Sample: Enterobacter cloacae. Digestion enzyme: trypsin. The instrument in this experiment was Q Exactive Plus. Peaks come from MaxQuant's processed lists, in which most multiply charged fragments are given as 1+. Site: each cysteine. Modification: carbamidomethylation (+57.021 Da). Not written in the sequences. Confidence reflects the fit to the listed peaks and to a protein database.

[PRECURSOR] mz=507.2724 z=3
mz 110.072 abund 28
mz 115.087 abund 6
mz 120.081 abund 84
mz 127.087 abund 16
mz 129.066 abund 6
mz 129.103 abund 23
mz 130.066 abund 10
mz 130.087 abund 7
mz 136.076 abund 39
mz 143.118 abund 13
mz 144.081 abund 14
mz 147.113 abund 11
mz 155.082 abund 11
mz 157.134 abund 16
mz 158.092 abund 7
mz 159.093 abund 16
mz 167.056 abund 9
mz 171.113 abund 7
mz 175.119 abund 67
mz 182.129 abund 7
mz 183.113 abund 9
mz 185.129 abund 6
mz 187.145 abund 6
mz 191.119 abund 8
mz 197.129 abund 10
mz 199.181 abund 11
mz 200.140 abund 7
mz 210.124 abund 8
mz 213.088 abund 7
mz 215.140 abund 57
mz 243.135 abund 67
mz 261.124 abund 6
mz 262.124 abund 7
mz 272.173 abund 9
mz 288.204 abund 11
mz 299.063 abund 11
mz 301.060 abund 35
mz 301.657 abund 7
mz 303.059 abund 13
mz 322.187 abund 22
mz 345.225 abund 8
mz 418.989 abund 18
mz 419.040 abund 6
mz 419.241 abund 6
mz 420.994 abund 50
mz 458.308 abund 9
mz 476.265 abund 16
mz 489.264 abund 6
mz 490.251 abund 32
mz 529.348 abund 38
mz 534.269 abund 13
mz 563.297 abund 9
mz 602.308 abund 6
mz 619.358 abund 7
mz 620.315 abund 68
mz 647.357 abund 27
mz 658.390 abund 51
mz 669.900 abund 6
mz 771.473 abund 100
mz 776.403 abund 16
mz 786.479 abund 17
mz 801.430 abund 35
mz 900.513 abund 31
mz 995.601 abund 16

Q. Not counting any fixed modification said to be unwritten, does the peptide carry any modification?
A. No reportable modification.

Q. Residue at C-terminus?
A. R, arginine.

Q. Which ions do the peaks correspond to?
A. 120.08 [F immonium] | 620.32 [y6] | 175.12 [y1] | 801.43 [b8] | 110.07 [H immonium] | 647.36 [b6] | 322.19 [b3] | 476.27 [y4] | 776.40 [y8] | 157.13 [a2] | 534.27 [b5] | 563.30 [y5] | 210.12 [b4(2+)] | 158.09 [y1-NH3] | 301.66 [y6-H2O(2+)] | 619.36 [a6] | 602.31 [y6-H2O] | 419.24 [b4] | 185.13 [b2]

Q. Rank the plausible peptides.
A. LAHPDIPGVGSGPFR
Probability: 99%

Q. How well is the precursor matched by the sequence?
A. Computed m/z 507.2720, giving +0.7 ppm error.

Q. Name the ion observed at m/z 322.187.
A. m/z 322.187 is due to b3, that is, the first 3 residues (LAH), charge 1+.

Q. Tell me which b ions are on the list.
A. b2, b3, b4, b5, b6 and b8.

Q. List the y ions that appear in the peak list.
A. y1, y4, y5, y6 and y8.